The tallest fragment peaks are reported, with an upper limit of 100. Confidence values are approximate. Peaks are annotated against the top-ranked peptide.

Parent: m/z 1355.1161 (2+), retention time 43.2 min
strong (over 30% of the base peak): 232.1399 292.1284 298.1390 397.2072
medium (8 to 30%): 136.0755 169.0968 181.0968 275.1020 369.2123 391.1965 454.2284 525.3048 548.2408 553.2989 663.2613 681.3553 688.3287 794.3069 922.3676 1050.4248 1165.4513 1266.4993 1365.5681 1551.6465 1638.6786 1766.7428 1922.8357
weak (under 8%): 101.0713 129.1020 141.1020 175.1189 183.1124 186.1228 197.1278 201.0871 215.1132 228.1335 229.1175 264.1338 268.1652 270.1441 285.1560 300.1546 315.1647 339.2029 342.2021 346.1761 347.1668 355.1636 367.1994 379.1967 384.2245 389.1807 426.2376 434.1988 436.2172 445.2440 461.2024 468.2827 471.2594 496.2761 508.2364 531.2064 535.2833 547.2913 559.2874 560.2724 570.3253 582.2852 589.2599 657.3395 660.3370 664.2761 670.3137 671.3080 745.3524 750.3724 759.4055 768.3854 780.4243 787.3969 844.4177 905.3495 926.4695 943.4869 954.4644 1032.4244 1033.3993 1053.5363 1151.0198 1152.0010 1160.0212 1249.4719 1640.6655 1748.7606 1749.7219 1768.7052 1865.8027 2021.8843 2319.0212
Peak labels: {"b(2)": 292.1284, "int(PAE)": 298.1390, "int(VPAE)": 397.2072, "y(2)": 232.1399, "y(11)": 1266.4993, "y(5)": 548.2408, "Y immonium": 136.0755, "b(3)": 391.1965, "int(PAEVGV)": 553.2989, "y(9)": 1050.4248, "y(12)": 1365.5681, "int(PA)": 169.0968, "int(PAEVG)": 454.2284, "y(14)": 1638.6786, "b(6)": 688.3287, "y(7)": 794.3069, "y(6)": 663.2613, "y(17)": 1922.8357, "b(2)-NH3": 275.1020, "y(10)": 1165.4513, "y(8)": 922.3676, "y(15)": 1766.7428, "y(13)": 1551.6465, "y(4)": 434.1988, "b(7)": 787.3969, "y(9)-NH3": 1033.3993, "y(3)": 347.1668, "b(8)": 844.4177, "y(21)(2+)": 1160.0212, "int(PA-CO)": 141.1020, "y(1)": 175.1189, "y(15)-NH3": 1749.7219, "int(EV)": 229.1175, "b(9)": 943.4869, "y(18)": 2021.8843, "b(10)-H2O": 1053.5363, "int(QV)": 228.1335, "a(6)": 660.3370, "y(21)": 2319.0212, "b(6)-NH3": 671.3080, "int(VPA)": 268.1652, "y(16)": 1865.8027, "a(2)": 264.1338, "int(VGVQ)": 384.2245, "int(AEV)": 300.1546, "a(7)": 759.4055, "b(6)-H2O": 670.3137, "int(VQS)": 315.1647, "int(GVQ)": 285.1560, "b(5)": 559.2874, "int(VP)": 197.1278, "y(21)-H2O(2+)": 1151.0198, "y(11)-NH3": 1249.4719, "Q immonium": 101.0713, "int(AE)": 201.0871, "y(2)-NH3": 215.1132}
Candidate: YQVPAEVGVQSWVTDQQMDNSDGR
Certainty: 99%
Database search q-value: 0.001 | Residues whose order the peaks leave open: Y1-Q2, P4-A5

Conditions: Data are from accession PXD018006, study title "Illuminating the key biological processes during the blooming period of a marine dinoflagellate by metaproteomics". Sample species: Prorocentrum donghaiense. Conditions of this sample: material: cells (field phytoplankton); setting: coastal sea, dinoflagellate bloom area; extract: tryptic peptides, high-pH reversed-phase fraction. Cleavage enzyme: trypsin. The spectra come from Q Exactive HF, and fragmentation was by HCD.